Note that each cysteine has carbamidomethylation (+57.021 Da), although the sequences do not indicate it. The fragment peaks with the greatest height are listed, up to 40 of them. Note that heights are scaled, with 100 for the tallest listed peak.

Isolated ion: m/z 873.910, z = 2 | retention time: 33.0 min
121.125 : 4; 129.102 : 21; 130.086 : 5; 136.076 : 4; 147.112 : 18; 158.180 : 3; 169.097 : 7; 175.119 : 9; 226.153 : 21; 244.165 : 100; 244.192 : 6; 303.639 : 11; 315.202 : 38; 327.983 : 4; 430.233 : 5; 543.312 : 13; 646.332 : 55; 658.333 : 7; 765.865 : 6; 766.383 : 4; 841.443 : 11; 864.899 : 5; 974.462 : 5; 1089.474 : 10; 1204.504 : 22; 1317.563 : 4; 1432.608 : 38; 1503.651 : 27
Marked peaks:
* 244.17 = y2
* 315.20 = y3
* 1432.61 = b13
* 1503.65 = b14
* 1204.50 = b11
* 226.15 = y2-H2O
* 129.10 = y1-H2O
* 147.11 = y1
* 543.31 = y5
* 1089.47 = b10
* 658.33 = y6
* 169.10 = internal AP
* 765.87 = y14 2+
* 430.23 = y4
* 130.09 = y1-NH3
* 864.90 = p-H2O 2+
* 974.46 = b9
Rank 1: SETRENGVTDDLDAPK (0.99)
Monoisotopic mass: 1745.8068 Da
Matched intensity: 75%
Bond coverage: 8 of 15
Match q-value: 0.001
Order not shown by the fragments: S1-E2, T3-T9

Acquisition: Organisms in this study: Caenorhabditis elegans and Homo sapiens. Digestion enzyme: trypsin. The instrument in this experiment was Q Exactive HF; ions were fragmented by HCD.